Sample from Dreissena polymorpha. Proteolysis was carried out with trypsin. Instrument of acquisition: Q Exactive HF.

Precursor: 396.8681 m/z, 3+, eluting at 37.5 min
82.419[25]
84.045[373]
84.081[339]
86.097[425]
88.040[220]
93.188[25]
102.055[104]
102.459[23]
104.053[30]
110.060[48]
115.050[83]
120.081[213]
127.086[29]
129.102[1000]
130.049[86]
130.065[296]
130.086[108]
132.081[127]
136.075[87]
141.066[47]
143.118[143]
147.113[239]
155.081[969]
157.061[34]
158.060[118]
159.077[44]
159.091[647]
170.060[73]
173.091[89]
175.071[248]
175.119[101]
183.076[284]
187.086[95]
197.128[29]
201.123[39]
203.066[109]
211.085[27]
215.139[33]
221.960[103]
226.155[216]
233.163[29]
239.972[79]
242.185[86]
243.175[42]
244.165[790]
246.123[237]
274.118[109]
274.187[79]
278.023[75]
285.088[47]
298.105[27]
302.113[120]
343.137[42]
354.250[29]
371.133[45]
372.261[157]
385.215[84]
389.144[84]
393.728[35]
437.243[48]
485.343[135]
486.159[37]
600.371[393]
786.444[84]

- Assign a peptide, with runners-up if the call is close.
  EADSWDLKPK, probability 99%

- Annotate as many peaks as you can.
  129.10 -> y1-H2O, 244.17 -> y2, 159.09 -> imm(W), 86.10 -> imm(L/I), 600.37 -> y5, 84.05 -> imm(E-H2O), 84.08 -> imm(K-NH3), 183.08 -> b2-H2O, 147.11 -> y1, 88.04 -> imm(D), 226.16 -> y2-H2O, 372.26 -> y3, 485.34 -> y4, 130.09 -> y1-NH3, 102.06 -> a1, 173.09 -> a2, 786.44 -> y6, 389.14 -> internal DSW, 385.22 -> y6-NH3^2, 437.24 -> y7^2, 371.13 -> internal DSW-H2O, 243.18 -> y4^2, 393.73 -> y6^2, 354.25 -> y3-H2O, 298.11 -> b3-H2O

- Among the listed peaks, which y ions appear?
  y1, y2, y3, y4, y5, y6 and y7.

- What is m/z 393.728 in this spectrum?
  The peak at m/z 393.728 belongs to y6^2, i.e. the last 6 residues (WDLKPK), charge 2+.

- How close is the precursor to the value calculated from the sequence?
  The error is +0.2 ppm, given a calculated m/z of 396.8680.

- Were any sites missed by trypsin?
  Zero missed sites.